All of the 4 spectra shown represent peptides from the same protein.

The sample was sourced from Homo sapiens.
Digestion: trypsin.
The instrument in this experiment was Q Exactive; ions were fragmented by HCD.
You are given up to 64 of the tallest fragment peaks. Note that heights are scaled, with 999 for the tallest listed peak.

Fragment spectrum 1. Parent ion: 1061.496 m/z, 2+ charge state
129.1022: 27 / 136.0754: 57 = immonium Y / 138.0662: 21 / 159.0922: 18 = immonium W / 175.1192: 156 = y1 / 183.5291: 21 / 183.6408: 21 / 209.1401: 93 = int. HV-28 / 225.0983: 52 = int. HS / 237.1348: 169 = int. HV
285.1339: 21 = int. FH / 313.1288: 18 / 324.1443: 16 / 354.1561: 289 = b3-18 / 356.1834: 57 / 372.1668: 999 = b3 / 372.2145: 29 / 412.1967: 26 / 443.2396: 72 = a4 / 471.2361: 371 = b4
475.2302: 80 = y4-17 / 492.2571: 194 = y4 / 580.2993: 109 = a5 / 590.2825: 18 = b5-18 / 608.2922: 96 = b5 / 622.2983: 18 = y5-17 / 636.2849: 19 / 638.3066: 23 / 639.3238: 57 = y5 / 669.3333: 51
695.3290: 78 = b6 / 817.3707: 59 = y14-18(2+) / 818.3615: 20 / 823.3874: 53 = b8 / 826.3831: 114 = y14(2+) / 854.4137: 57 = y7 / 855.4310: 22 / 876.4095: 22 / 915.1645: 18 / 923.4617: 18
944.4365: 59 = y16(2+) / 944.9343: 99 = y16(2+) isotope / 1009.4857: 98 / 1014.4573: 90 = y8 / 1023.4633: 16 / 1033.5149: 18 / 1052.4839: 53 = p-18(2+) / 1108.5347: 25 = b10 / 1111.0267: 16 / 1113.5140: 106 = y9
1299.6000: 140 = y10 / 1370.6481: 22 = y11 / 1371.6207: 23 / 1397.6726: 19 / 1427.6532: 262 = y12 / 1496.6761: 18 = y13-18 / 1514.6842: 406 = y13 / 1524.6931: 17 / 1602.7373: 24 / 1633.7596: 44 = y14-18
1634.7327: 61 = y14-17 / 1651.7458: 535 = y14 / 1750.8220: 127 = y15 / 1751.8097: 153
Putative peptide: SFHVHSGAWVC[Carbamidomethyl]SQFPGYR (confident)

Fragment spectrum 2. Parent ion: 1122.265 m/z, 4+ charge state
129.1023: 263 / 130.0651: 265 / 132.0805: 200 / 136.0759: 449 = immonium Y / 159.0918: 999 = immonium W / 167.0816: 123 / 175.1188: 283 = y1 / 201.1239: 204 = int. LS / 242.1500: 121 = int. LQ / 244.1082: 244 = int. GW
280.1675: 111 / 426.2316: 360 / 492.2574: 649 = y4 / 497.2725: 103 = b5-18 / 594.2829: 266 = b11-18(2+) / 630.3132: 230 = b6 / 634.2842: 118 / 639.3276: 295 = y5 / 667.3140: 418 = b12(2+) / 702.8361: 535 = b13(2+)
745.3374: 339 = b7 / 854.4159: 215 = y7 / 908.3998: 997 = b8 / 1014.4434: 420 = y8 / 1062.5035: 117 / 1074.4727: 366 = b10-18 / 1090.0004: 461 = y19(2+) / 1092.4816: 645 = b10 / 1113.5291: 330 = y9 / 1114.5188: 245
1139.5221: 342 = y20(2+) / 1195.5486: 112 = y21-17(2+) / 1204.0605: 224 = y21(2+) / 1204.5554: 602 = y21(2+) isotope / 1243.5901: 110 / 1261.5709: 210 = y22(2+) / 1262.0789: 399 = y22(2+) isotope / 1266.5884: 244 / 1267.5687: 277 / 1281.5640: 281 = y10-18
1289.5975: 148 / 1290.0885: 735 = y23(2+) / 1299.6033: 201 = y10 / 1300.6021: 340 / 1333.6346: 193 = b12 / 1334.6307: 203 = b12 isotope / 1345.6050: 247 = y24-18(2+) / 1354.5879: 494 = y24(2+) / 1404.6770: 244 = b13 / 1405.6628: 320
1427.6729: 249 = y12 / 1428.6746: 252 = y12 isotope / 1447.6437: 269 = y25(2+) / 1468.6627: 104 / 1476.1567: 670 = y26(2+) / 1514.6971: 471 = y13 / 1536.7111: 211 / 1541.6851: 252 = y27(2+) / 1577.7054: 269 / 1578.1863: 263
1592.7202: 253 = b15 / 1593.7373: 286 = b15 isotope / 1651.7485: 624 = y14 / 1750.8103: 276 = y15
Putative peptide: KGELSDDYPSLQAMGWEGN[Deamidated]EVGSFHVHSGAWVC[Carbamidomethyl]SQFPGYR (probable)

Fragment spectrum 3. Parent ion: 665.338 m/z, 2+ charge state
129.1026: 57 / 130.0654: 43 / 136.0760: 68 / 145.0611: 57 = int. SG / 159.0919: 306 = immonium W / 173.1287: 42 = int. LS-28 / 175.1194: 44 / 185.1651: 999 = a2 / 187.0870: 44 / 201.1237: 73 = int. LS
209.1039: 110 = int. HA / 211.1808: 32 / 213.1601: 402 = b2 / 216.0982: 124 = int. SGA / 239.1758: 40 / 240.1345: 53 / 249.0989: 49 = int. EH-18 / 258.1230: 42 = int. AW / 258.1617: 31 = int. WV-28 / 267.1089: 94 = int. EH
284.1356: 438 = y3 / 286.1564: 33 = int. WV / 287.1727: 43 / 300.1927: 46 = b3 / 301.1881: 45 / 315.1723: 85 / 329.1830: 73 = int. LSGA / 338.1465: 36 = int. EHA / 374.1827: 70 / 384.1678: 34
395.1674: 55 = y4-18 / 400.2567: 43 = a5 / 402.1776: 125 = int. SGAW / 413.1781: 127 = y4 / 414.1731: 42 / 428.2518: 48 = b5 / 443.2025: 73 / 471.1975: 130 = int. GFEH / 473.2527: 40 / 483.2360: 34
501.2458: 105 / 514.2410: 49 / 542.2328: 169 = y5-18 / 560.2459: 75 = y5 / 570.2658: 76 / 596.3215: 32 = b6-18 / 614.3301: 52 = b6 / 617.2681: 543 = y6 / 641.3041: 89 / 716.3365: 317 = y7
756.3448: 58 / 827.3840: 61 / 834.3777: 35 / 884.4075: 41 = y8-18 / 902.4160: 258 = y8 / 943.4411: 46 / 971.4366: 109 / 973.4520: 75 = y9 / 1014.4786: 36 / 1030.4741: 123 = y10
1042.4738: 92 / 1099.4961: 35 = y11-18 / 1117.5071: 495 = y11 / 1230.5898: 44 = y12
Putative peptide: VLSGAWVGFEHAG (confident)

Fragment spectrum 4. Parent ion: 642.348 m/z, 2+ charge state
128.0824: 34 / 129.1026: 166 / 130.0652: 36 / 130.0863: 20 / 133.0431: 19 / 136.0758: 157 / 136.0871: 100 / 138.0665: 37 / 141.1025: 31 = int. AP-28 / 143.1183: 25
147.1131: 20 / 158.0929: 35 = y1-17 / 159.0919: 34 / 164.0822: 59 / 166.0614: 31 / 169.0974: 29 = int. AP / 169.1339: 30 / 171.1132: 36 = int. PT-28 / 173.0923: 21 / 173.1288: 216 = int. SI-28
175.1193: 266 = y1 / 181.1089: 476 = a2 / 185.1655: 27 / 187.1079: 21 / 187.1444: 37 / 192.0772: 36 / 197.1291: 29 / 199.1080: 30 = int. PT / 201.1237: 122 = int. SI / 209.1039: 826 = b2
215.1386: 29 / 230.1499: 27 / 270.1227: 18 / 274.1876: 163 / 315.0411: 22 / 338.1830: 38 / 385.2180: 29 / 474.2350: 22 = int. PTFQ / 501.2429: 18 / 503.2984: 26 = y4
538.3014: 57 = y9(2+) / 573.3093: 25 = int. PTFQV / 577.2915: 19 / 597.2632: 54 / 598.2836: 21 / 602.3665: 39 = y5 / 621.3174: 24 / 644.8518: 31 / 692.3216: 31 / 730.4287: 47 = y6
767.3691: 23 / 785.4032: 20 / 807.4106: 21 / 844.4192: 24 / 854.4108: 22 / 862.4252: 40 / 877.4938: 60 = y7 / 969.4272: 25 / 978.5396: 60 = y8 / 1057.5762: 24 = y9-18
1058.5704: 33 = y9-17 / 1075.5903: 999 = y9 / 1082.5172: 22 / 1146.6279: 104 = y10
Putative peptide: HAPTFQVQSIR (confident)

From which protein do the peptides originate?
Beta-crystallin A4 (CRYBA4, P53673).

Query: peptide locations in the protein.
VLSGAWVGFEHAG (49-61), KGELSDDYPSLQAMGWEGNEVGSFHVHSGAWVCSQFPGYR (119-158), SFHVHSGAWVCSQFPGYR (141-158), HAPTFQVQSIR (182-192).

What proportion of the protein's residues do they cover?
Residues covered: 64; residues in the protein: 196; coverage: 33%.